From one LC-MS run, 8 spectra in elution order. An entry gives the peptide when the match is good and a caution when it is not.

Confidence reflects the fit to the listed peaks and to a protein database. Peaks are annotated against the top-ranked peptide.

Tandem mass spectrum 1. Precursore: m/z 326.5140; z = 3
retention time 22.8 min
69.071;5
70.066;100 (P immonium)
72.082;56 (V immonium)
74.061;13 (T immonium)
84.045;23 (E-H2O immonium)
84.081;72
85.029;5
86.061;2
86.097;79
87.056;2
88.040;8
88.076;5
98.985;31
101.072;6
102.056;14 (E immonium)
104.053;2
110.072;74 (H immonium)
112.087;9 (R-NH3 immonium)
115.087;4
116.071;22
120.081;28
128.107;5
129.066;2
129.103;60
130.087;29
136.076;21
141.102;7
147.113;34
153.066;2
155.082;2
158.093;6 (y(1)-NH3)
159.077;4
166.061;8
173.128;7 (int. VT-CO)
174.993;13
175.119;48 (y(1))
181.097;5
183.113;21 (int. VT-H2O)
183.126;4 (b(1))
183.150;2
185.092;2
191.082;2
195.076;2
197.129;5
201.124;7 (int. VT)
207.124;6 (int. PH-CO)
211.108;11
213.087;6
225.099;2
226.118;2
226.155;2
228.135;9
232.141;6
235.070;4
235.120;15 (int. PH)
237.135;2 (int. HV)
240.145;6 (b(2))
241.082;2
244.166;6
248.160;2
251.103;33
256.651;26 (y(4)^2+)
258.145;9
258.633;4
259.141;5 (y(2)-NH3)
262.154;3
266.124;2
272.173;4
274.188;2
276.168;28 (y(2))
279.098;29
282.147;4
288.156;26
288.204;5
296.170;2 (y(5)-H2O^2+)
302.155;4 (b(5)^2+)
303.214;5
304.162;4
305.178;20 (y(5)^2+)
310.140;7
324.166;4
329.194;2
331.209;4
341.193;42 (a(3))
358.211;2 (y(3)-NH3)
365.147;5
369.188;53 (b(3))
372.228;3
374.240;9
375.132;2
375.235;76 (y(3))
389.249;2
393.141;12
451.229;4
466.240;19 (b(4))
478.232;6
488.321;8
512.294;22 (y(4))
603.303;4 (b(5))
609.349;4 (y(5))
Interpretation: [Delta:H(2)C(2)]-RGEPHVTR
Chance of being right: 75%
Lower-ranked matches: none of these, probability 25%

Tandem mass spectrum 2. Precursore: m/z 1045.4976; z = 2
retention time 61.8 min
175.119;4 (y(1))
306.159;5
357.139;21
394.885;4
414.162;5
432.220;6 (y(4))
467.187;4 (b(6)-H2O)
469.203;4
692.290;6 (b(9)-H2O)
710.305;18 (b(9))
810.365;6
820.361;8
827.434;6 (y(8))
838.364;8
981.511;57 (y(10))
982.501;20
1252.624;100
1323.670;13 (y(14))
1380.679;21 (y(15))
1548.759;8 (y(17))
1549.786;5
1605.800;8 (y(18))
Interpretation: GSPGADGPAGSPGTPGPQGIAGQ[Deamidated]R
Chance of being right: 80%
Lower-ranked matches: none of these, probability 20%

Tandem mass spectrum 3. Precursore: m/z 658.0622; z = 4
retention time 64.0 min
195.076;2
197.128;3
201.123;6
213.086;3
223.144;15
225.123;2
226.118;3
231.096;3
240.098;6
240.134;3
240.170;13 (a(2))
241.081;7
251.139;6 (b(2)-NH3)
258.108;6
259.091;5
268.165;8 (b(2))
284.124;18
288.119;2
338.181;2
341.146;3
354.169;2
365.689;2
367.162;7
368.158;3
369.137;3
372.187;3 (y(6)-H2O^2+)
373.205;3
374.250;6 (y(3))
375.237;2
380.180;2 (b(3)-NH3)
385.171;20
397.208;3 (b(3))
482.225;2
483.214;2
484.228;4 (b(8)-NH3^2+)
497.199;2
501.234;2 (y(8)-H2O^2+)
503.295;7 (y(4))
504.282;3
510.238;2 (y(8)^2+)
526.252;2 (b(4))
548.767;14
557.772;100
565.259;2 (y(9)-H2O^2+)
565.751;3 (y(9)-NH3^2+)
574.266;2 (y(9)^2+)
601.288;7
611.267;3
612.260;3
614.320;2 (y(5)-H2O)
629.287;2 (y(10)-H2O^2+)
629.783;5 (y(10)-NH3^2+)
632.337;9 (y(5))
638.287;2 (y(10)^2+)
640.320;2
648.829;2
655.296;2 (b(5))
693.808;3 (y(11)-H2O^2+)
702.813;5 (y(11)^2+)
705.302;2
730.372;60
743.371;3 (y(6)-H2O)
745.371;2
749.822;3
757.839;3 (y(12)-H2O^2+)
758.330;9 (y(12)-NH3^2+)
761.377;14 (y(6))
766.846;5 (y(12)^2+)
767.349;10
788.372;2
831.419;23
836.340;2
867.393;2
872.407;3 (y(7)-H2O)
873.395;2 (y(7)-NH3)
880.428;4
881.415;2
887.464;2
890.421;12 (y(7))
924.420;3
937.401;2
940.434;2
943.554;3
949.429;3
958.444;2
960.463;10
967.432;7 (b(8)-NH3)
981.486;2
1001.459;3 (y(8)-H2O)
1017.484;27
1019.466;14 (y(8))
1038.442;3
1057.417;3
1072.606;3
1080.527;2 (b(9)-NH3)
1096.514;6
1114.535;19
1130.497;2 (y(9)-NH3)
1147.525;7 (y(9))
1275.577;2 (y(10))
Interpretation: [Delta:H(2)C(2)]-QLEEEKNSLQEQQEEEEEARK
Chance of being right: 80%
Lower-ranked matches: none of these, probability 20%

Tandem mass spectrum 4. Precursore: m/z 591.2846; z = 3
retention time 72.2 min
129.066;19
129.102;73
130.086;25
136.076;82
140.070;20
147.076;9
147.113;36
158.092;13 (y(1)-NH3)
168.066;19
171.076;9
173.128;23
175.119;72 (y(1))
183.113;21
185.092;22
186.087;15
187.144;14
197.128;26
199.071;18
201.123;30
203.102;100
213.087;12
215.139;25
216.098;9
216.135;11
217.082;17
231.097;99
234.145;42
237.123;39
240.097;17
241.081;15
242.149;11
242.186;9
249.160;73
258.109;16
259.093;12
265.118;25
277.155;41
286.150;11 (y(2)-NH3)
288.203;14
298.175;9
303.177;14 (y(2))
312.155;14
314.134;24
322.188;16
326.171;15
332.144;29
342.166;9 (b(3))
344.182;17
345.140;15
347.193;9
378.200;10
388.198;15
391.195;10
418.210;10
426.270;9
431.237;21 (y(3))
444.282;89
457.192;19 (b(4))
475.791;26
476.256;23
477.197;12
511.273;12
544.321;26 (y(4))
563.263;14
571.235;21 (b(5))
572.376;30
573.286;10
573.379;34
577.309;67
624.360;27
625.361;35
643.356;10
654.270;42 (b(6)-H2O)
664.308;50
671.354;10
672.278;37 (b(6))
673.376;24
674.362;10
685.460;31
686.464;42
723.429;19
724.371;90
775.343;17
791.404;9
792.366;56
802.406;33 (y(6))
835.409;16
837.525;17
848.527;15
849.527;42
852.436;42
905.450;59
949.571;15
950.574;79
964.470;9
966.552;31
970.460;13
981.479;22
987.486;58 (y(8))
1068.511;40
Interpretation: [Delta:H(2)C(2)]-LSDDNTIGQEEIQQR
Chance of being right: 35%
Lower-ranked matches: none of these, probability 65%

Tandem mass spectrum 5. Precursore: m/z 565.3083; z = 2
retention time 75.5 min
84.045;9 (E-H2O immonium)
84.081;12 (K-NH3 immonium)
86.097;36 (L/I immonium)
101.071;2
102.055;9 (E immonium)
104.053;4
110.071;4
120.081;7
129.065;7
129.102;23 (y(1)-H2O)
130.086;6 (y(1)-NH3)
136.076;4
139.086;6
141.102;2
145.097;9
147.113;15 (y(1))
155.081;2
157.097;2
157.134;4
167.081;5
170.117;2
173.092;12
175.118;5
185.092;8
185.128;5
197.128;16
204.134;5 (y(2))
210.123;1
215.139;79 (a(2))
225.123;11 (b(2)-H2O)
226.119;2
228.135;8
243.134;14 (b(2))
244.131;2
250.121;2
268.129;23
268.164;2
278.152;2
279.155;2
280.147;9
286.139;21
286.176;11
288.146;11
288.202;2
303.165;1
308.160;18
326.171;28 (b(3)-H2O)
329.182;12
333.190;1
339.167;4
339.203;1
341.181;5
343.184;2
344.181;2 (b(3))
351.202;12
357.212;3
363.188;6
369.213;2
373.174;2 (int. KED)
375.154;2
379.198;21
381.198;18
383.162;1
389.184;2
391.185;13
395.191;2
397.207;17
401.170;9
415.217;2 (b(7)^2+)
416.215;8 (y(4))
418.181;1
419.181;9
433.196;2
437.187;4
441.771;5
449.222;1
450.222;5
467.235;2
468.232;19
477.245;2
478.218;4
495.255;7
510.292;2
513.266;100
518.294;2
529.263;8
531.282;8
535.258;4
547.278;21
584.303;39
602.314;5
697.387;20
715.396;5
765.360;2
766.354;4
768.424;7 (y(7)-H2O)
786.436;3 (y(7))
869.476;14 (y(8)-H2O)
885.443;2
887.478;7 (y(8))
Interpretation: [Acetyl]-TVTLKEDPGK
Chance of being right: 85%
Lower-ranked matches: none of these, probability 15%

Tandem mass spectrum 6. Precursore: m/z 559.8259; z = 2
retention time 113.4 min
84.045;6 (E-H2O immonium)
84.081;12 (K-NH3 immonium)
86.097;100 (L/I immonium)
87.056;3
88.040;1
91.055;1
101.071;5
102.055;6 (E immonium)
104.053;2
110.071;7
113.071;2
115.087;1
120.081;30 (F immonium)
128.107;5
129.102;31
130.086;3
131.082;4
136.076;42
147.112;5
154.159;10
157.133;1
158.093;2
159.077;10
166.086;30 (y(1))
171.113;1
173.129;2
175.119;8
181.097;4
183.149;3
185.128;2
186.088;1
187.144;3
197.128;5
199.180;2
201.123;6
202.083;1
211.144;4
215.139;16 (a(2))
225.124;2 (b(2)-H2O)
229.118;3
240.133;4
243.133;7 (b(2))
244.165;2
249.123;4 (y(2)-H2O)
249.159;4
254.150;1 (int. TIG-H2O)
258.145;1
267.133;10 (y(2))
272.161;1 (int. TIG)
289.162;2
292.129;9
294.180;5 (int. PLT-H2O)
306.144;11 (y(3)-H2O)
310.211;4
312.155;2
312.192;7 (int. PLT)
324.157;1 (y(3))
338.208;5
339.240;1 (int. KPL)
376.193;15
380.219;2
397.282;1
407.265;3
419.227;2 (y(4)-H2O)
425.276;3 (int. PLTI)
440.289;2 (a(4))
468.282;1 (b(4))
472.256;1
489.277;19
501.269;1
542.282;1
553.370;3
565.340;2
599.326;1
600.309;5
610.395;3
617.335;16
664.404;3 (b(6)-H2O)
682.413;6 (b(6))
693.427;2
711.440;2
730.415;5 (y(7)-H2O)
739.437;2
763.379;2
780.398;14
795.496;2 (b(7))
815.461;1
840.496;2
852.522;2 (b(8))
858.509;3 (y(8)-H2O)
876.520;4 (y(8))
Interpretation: LEKPLTIGTF
Chance of being right: 99%

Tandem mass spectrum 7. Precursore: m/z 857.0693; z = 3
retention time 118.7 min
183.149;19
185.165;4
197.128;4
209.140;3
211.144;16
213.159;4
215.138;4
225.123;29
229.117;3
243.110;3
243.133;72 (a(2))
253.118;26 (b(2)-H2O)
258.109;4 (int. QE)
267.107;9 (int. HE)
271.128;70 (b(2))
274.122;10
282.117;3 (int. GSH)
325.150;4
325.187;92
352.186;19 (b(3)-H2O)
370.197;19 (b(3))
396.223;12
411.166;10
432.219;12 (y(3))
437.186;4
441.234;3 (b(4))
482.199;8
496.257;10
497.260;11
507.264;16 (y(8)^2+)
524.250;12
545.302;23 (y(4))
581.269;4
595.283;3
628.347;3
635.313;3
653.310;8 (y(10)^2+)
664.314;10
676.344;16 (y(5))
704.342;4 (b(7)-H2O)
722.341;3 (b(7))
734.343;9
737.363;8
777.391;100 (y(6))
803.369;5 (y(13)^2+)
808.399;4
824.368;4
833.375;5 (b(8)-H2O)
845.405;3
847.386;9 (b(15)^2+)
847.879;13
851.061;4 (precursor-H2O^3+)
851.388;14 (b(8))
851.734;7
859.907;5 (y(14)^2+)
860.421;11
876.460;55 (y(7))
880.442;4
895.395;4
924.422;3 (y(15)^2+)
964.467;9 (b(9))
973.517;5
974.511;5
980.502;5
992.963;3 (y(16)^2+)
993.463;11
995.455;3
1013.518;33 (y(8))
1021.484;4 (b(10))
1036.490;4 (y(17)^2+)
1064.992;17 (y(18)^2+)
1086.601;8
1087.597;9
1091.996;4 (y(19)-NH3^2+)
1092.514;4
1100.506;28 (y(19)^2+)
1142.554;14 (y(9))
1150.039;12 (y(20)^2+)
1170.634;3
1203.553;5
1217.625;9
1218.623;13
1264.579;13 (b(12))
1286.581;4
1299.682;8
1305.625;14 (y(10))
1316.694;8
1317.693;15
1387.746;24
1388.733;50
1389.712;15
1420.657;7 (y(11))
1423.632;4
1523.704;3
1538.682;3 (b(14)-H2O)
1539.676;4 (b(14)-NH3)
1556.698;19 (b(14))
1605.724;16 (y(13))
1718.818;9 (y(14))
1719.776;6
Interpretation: [Acetyl]-EVVAGSHELGQDYEHVTMLQER
Chance of being right: 85%
Lower-ranked matches: none of these, probability 15%

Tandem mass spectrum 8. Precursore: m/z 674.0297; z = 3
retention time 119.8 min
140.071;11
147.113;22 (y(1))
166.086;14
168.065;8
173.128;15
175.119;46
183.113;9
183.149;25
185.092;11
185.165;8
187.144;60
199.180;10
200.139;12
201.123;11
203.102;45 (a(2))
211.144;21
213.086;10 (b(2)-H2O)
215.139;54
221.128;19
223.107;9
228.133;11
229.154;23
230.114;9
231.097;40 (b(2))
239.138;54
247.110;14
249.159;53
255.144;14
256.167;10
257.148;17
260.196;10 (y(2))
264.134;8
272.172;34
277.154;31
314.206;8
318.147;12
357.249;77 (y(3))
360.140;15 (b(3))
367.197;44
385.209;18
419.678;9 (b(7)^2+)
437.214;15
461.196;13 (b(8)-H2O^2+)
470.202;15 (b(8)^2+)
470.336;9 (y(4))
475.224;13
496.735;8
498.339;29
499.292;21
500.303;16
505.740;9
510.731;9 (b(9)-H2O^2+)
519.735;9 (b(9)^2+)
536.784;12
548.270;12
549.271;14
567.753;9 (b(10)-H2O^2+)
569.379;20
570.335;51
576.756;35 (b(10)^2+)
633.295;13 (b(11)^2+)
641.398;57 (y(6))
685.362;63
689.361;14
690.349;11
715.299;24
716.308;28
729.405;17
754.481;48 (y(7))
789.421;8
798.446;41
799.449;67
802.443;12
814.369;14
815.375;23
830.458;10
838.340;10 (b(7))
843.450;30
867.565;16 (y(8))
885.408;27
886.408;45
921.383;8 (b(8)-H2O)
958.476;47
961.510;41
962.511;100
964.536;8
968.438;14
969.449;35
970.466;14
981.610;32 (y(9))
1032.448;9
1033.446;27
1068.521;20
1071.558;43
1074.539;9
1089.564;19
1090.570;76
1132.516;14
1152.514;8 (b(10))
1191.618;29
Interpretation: TEEFHGHTVNLLGNLPLK at M+1
Chance of being right: 99%

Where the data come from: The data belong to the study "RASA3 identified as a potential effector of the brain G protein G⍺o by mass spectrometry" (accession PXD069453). Origin (species): Mus musculus. Sample details: material: whole brain lysate immunoprecipitate; treatment: anti-Gαo IP, GTPγS; dose: 100 µM nucleotide; extract: gel plug in-gel tryptic digest. Protease for the digest: trypsin. Instrument of acquisition: Q Exactive Plus.